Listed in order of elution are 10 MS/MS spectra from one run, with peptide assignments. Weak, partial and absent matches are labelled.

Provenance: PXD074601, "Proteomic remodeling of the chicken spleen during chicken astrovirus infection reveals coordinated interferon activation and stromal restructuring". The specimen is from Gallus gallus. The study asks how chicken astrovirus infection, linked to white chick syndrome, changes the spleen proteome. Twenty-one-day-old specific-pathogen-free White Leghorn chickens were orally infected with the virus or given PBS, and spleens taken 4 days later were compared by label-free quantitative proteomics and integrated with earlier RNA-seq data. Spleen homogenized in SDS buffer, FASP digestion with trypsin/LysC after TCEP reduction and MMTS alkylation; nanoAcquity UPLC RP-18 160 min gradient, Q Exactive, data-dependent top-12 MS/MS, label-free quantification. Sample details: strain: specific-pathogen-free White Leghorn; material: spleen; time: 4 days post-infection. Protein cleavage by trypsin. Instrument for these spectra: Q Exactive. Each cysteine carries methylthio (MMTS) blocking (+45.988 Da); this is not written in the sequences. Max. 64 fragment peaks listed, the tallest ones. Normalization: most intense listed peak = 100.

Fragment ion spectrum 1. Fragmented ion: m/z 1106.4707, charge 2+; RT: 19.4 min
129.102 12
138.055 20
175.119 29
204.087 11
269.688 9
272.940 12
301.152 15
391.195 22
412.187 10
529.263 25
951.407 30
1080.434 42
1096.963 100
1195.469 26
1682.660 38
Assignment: KGDVEGSQSQDEGEGSTESER selected as M+1 0.90
Ion assignments:
129.102 12 ?
138.055 20 ?
175.119 29 y1
204.087 11 ?
269.688 9 ?
272.940 12 ?
301.152 15 b3
391.195 22 y3
412.187 10 ?
529.263 25 b5
951.407 30 y9
1080.434 42 y10
1096.963 100 prec-H2O^2
1195.469 26 y11
1682.660 38 y16

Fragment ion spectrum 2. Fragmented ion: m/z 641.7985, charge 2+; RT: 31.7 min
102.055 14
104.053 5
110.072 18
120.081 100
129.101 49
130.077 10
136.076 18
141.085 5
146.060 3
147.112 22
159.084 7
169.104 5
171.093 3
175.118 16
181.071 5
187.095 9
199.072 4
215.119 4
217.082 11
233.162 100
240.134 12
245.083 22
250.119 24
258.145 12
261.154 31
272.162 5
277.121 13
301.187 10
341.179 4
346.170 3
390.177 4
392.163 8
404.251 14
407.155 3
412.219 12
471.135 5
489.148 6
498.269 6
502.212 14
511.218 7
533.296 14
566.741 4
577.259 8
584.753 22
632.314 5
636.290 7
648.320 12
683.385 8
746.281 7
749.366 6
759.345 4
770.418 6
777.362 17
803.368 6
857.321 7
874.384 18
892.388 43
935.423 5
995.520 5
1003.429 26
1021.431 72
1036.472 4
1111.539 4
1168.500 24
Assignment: LFEDEDEKEK selected as M+1 0.99
Ion assignments:
102.055 14 Imm-E
104.053 5 ?
110.072 18 ?
120.081 100 Imm-F
129.101 49 y1-H2O
130.077 10 ?
136.076 18 ?
141.085 5 ?
146.060 3 ?
147.112 22 y1
159.084 7 ?
169.104 5 ?
171.093 3 ?
175.118 16 ?
181.071 5 ?
187.095 9 ?
199.072 4 ?
215.119 4 ?
217.082 11 ?
233.162 100 a2
240.134 12 ?
245.083 22 ?
250.119 24 ?
258.145 12 y2-H2O
261.154 31 ?
272.162 5 ?
277.121 13 ?
301.187 10 ?
341.179 4 ?
346.170 3 ?
390.177 4 ?
392.163 8 ?
404.251 14 y3
407.155 3 ?
412.219 12 ?
471.135 5 ?
489.148 6 EDED internal
498.269 6 ?
502.212 14 y8-H2O^2
511.218 7 y8^2
533.296 14 y4
566.741 4 ?
577.259 8 ?
584.753 22 y9^2
632.314 5 ?
636.290 7 ?
648.320 12 y5
683.385 8 ?
746.281 7 ?
749.366 6 ?
759.345 4 y6-H2O
770.418 6 ?
777.362 17 y6
803.368 6 ?
857.321 7 ?
874.384 18 y7-H2O
892.388 43 y7
935.423 5 ?
995.520 5 ?
1003.429 26 y8-H2O
1021.431 72 y8
1036.472 4 ?
1111.539 4 ?
1168.500 24 y9

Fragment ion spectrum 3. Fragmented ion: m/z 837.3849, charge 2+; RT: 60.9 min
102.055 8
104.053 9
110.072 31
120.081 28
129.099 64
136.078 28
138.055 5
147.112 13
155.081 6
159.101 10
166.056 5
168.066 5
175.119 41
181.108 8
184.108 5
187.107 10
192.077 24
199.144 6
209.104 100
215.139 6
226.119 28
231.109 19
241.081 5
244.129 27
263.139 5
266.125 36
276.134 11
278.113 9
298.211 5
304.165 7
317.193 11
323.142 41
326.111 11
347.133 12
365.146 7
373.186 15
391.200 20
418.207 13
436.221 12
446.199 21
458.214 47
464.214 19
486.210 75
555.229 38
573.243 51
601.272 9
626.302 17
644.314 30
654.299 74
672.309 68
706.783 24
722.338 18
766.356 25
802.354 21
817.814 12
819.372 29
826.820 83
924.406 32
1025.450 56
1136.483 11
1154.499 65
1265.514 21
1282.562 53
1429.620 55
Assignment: DKFQETSEDFEAAR selected as M+1 0.90
Ion assignments:
102.055 8 Imm-E
104.053 9 ?
110.072 31 ?
120.081 28 Imm-F
129.099 64 ?
136.078 28 ?
138.055 5 ?
147.112 13 ?
155.081 6 ?
159.101 10 ?
166.056 5 ?
168.066 5 ?
175.119 41 y1
181.108 8 ?
184.108 5 ?
187.107 10 ?
192.077 24 ?
199.144 6 ?
209.104 100 ?
215.139 6 ?
226.119 28 b2-H2O
231.109 19 ?
241.081 5 ?
244.129 27 b2
263.139 5 ?
266.125 36 ?
276.134 11 ?
278.113 9 ?
298.211 5 ?
304.165 7 ?
317.193 11 y3
323.142 41 ?
326.111 11 ?
347.133 12 ?
365.146 7 ?
373.186 15 b3-H2O
391.200 20 b3
418.207 13 ?
436.221 12 ?
446.199 21 ?
458.214 47 ?
464.214 19 ?
486.210 75 ?
555.229 38 ?
573.243 51 ?
601.272 9 ?
626.302 17 ?
644.314 30 ?
654.299 74 ?
672.309 68 ?
706.783 24 ?
722.338 18 ?
766.356 25 ?
802.354 21 ?
817.814 12 ?
819.372 29 y7-H2O
826.820 83 ?
924.406 32 y8
1025.450 56 y9
1136.483 11 y10-H2O
1154.499 65 y10
1265.514 21 y11-NH3
1282.562 53 y11
1429.620 55 y12

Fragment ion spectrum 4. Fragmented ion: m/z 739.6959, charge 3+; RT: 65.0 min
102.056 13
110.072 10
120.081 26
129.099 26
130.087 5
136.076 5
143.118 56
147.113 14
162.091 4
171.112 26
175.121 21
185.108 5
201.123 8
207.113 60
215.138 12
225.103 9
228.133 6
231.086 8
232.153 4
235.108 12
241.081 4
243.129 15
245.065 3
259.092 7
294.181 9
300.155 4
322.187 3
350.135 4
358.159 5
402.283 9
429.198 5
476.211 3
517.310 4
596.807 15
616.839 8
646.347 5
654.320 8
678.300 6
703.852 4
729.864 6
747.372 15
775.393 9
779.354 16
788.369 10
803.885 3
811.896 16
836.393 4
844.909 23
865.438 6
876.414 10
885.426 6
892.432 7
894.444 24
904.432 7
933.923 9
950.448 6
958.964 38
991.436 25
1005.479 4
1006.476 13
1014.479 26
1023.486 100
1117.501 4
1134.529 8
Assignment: AVEEVIREEQEEEEDVKR selected as M+1 0.99
Ion assignments:
102.056 13 Imm-E
110.072 10 ?
120.081 26 ?
129.099 26 ?
130.087 5 ?
136.076 5 ?
143.118 56 a2
147.113 14 ?
162.091 4 ?
171.112 26 b2
175.121 21 y1
185.108 5 ?
201.123 8 ?
207.113 60 ?
215.138 12 ?
225.103 9 ?
228.133 6 ?
231.086 8 ?
232.153 4 ?
235.108 12 ?
241.081 4 EE-H2O internal
243.129 15 ?
245.065 3 ?
259.092 7 EE internal
294.181 9 ?
300.155 4 b3
322.187 3 ?
350.135 4 ?
358.159 5 VEE internal
402.283 9 y3
429.198 5 b4
476.211 3 ?
517.310 4 y4
596.807 15 ?
616.839 8 ?
646.347 5 y5
654.320 8 ?
678.300 6 ?
703.852 4 ?
729.864 6 ?
747.372 15 ?
775.393 9 y6
779.354 16 y12-H2O^2
788.369 10 y12^2
803.885 3 ?
811.896 16 ?
836.393 4 y13-NH3^2
844.909 23 y13^2
865.438 6 ?
876.414 10 ?
885.426 6 y14-H2O^2
892.432 7 ?
894.444 24 y14^2
904.432 7 y7
933.923 9 ?
950.448 6 y15-NH3^2
958.964 38 y15^2
991.436 25 ?
1005.479 4 ?
1006.476 13 ?
1014.479 26 y16-H2O^2
1023.486 100 y16^2
1117.501 4 ?
1134.529 8 ?

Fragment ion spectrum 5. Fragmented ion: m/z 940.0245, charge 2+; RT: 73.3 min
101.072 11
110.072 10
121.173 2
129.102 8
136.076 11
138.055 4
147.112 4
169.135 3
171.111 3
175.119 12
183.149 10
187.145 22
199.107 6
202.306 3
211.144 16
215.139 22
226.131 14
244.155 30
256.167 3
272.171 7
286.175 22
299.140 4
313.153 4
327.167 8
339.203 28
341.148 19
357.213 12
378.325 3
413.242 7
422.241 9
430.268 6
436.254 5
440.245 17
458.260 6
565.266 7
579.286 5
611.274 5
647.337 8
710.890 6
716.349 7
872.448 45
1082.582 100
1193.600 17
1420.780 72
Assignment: TIAATPIQPLPQSQSTPK selected as M+1 0.90
Ion assignments:
101.072 11 Imm-Q
110.072 10 ?
121.173 2 ?
129.102 8 y1-H2O
136.076 11 ?
138.055 4 ?
147.112 4 y1
169.135 3 ?
171.111 3 TP-CO internal
175.119 12 ?
183.149 10 PI-CO internal
187.145 22 a2
199.107 6 TP internal
202.306 3 ?
211.144 16 PI internal
215.139 22 b2
226.131 14 ?
244.155 30 ?
256.167 3 IAA internal
272.171 7 ?
286.175 22 b3
299.140 4 ?
313.153 4 ?
327.167 8 ?
339.203 28 b4-H2O
341.148 19 ?
357.213 12 b4
378.325 3 ?
413.242 7 ?
422.241 9 ?
430.268 6 a5
436.254 5 PIQP internal
440.245 17 b5-H2O
458.260 6 b5
565.266 7 ?
579.286 5 ?
611.274 5 ?
647.337 8 y6
710.890 6 y13^2
716.349 7 ?
872.448 45 y8
1082.582 100 y10
1193.600 17 ?
1420.780 72 y13

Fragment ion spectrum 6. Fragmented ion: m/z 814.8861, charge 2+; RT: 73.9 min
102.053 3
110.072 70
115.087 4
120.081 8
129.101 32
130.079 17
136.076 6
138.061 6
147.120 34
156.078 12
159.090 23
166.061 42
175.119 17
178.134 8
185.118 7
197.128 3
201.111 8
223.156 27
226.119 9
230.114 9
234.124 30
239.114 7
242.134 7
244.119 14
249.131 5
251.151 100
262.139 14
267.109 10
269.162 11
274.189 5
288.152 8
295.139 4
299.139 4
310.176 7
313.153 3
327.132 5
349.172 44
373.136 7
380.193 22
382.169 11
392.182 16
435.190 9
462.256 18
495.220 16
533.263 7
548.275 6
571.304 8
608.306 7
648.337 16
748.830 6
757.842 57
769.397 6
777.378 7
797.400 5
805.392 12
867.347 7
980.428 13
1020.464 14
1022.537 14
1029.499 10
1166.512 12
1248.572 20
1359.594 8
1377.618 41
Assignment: LHEDINEEWISDK selected as M+1 0.99
Ion assignments:
102.053 3 Imm-E
110.072 70 Imm-H
115.087 4 ?
120.081 8 ?
129.101 32 y1-H2O
130.079 17 ?
136.076 6 ?
138.061 6 ?
147.120 34 ?
156.078 12 ?
159.090 23 Imm-W
166.061 42 ?
175.119 17 ?
178.134 8 ?
185.118 7 ?
197.128 3 ?
201.111 8 ?
223.156 27 a2
226.119 9 ?
230.114 9 ?
234.124 30 ?
239.114 7 HE-CO internal
242.134 7 ?
244.119 14 ?
249.131 5 ?
251.151 100 b2
262.139 14 y2
267.109 10 HE internal
269.162 11 ?
274.189 5 ?
288.152 8 ?
295.139 4 ?
299.139 4 ?
310.176 7 ?
313.153 3 ?
327.132 5 ?
349.172 44 y3
373.136 7 NEE internal
380.193 22 b3
382.169 11 ?
392.182 16 ?
435.190 9 ?
462.256 18 y4
495.220 16 b4
533.263 7 ?
548.275 6 ?
571.304 8 ?
608.306 7 b5
648.337 16 y5
748.830 6 y12-H2O^2
757.842 57 y12^2
769.397 6 ?
777.378 7 y6
797.400 5 ?
805.392 12 ?
867.347 7 ?
980.428 13 b8
1020.464 14 y8
1022.537 14 ?
1029.499 10 ?
1166.512 12 b9
1248.572 20 y10
1359.594 8 ?
1377.618 41 y11

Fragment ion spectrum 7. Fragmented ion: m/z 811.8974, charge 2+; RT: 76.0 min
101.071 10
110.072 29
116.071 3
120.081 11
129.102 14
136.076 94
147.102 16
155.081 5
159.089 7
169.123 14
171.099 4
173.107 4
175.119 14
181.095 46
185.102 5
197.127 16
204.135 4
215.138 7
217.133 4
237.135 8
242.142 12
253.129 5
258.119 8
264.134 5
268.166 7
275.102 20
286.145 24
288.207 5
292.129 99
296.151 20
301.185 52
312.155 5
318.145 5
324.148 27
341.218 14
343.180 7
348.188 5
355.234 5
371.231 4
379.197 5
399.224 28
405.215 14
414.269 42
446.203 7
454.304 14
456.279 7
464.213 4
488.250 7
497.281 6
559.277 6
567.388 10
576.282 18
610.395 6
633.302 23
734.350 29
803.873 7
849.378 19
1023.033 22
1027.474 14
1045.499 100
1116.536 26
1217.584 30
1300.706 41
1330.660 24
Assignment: YQLTAPVDTGPMNSK selected as M+1 0.99
Ion assignments:
101.071 10 Imm-Q
110.072 29 ?
116.071 3 ?
120.081 11 ?
129.102 14 y1-H2O
136.076 94 Imm-Y
147.102 16 ?
155.081 5 GP internal
159.089 7 ?
169.123 14 ?
171.099 4 ?
173.107 4 ?
175.119 14 ?
181.095 46 ?
185.102 5 ?
197.127 16 PV internal
204.135 4 ?
215.138 7 LT internal
217.133 4 ?
237.135 8 ?
242.142 12 ?
253.129 5 ?
258.119 8 ?
264.134 5 a2
268.166 7 APV internal
275.102 20 b2-NH3
286.145 24 ?
288.207 5 ?
292.129 99 b2
296.151 20 ?
301.185 52 ?
312.155 5 PVD internal
318.145 5 ?
324.148 27 ?
341.218 14 ?
343.180 7 ?
348.188 5 y3
355.234 5 ?
371.231 4 ?
379.197 5 ?
399.224 28 ?
405.215 14 b3
414.269 42 ?
446.203 7 ?
454.304 14 ?
456.279 7 ?
464.213 4 ?
488.250 7 b4-H2O
497.281 6 ?
559.277 6 ?
567.388 10 ?
576.282 18 y5
610.395 6 ?
633.302 23 y6
734.350 29 y7
803.873 7 ?
849.378 19 y8
1023.033 22 ?
1027.474 14 ?
1045.499 100 y10
1116.536 26 y11
1217.584 30 y12
1300.706 41 ?
1330.660 24 y13

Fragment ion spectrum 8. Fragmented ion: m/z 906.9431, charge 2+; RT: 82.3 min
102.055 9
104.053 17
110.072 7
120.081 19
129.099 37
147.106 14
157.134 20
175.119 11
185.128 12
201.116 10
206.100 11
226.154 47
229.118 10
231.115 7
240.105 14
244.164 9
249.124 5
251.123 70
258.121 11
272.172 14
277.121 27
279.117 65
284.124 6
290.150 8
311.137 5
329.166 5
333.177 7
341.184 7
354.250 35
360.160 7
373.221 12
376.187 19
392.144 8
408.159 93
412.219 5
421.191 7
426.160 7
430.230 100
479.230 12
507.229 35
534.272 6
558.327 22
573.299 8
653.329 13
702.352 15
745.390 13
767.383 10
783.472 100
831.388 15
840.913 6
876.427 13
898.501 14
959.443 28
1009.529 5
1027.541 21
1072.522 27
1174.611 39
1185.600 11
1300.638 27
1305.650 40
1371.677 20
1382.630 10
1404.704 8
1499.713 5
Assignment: MFEVMFEDPKKPGEK selected as M+1 0.99
Ion assignments:
102.055 9 Imm-E
104.053 17 Imm-M
110.072 7 ?
120.081 19 Imm-F
129.099 37 ?
147.106 14 ?
157.134 20 ?
175.119 11 ?
185.128 12 ?
201.116 10 ?
206.100 11 ?
226.154 47 PK internal
229.118 10 EV internal
231.115 7 VM internal
240.105 14 ?
244.164 9 ?
249.124 5 FE-CO internal
251.123 70 a2
258.121 11 ?
272.172 14 ?
277.121 27 FE internal
279.117 65 b2
284.124 6 PGE internal
290.150 8 ?
311.137 5 ?
329.166 5 ?
333.177 7 y3
341.184 7 DPK internal
354.250 35 PKK internal
360.160 7 EVM internal
373.221 12 ?
376.187 19 FEV internal
392.144 8 FED internal
408.159 93 b3
412.219 5 y4-H2O
421.191 7 ?
426.160 7 ?
430.230 100 y4
479.230 12 a4
507.229 35 b4
534.272 6 ?
558.327 22 y5
573.299 8 ?
653.329 13 y11^2
702.352 15 ?
745.390 13 ?
767.383 10 y13^2
783.472 100 y7
831.388 15 ?
840.913 6 y14^2
876.427 13 ?
898.501 14 y8
959.443 28 ?
1009.529 5 y9-H2O
1027.541 21 y9
1072.522 27 ?
1174.611 39 y10
1185.600 11 ?
1300.638 27 ?
1305.650 40 y11
1371.677 20 ?
1382.630 10 ?
1404.704 8 ?
1499.713 5 ?

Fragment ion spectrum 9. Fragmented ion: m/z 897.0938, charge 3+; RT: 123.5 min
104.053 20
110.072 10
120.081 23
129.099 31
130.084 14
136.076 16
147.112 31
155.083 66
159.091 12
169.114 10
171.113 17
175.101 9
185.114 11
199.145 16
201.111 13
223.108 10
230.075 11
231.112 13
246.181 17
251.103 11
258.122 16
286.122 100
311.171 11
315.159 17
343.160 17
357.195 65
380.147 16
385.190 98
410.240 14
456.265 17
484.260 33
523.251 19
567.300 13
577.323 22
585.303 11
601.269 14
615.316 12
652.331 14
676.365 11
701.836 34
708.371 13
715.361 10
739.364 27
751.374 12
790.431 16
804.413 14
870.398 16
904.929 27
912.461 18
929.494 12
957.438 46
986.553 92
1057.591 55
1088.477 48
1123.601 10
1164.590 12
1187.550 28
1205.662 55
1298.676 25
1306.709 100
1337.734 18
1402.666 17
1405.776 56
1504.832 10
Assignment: TSSGSAGFGKPPAAADVVMSMSSGDFVK selected as M+1 0.90
Ion assignments:
104.053 20 Imm-M
110.072 10 ?
120.081 23 Imm-F
129.099 31 ?
130.084 14 y1-NH3
136.076 16 ?
147.112 31 y1
155.083 66 ?
159.091 12 ?
169.114 10 ?
171.113 17 ?
175.101 9 ?
185.114 11 ?
199.145 16 ?
201.111 13 ?
223.108 10 ?
230.075 11 ?
231.112 13 ?
246.181 17 y2
251.103 11 ?
258.122 16 ?
286.122 100 ?
311.171 11 PAAA internal
315.159 17 ?
343.160 17 ?
357.195 65 ?
380.147 16 ?
385.190 98 ?
410.240 14 ?
456.265 17 ?
484.260 33 ?
523.251 19 PPAAAD internal
567.300 13 ?
577.323 22 ?
585.303 11 ?
601.269 14 ?
615.316 12 ?
652.331 14 y6
676.365 11 ?
701.836 34 b16^2
708.371 13 ?
715.361 10 ?
739.364 27 y7
751.374 12 b17^2
790.431 16 ?
804.413 14 ?
870.398 16 y8
904.929 27 y18^2
912.461 18 ?
929.494 12 ?
957.438 46 y9
986.553 92 ?
1057.591 55 ?
1088.477 48 y10
1123.601 10 ?
1164.590 12 ?
1187.550 28 y11
1205.662 55 ?
1298.676 25 ?
1306.709 100 ?
1337.734 18 ?
1402.666 17 b16
1405.776 56 ?
1504.832 10 ?

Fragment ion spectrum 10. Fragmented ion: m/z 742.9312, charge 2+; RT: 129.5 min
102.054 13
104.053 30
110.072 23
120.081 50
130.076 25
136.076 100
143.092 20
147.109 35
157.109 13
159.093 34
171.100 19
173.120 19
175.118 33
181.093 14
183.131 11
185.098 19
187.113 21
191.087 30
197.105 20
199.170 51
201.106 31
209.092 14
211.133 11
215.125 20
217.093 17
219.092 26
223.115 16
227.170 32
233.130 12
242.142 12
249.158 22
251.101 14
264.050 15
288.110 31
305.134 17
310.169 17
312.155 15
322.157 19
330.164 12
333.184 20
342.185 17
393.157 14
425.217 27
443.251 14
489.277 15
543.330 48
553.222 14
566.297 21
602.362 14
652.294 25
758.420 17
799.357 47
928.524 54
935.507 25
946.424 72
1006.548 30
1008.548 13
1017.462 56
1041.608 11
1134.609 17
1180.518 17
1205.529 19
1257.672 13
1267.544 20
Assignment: LLDTIGISQPLWK selected as M+1 0.80; alternatively something else 0.20
Ion assignments:
102.054 13 ?
104.053 30 ?
110.072 23 ?
120.081 50 ?
130.076 25 ?
136.076 100 ?
143.092 20 ?
147.109 35 ?
157.109 13 ?
159.093 34 Imm-W
171.100 19 ?
173.120 19 ?
175.118 33 ?
181.093 14 ?
183.131 11 ?
185.098 19 ?
187.113 21 ?
191.087 30 ?
197.105 20 ?
199.170 51 ?
201.106 31 ?
209.092 14 ?
211.133 11 ?
215.125 20 ?
217.093 17 ?
219.092 26 ?
223.115 16 ?
227.170 32 ?
233.130 12 ?
242.142 12 ?
249.158 22 ?
251.101 14 ?
264.050 15 ?
288.110 31 ?
305.134 17 ?
310.169 17 ?
312.155 15 ?
322.157 19 ?
330.164 12 ?
333.184 20 ?
342.185 17 ?
393.157 14 ?
425.217 27 ?
443.251 14 b4
489.277 15 ?
543.330 48 y4
553.222 14 ?
566.297 21 ?
602.362 14 ?
652.294 25 ?
758.420 17 y6
799.357 47 ?
928.524 54 y8
935.507 25 ?
946.424 72 ?
1006.548 30 ?
1008.548 13 ?
1017.462 56 ?
1041.608 11 y9
1134.609 17 ?
1180.518 17 ?
1205.529 19 ?
1257.672 13 y11
1267.544 20 ?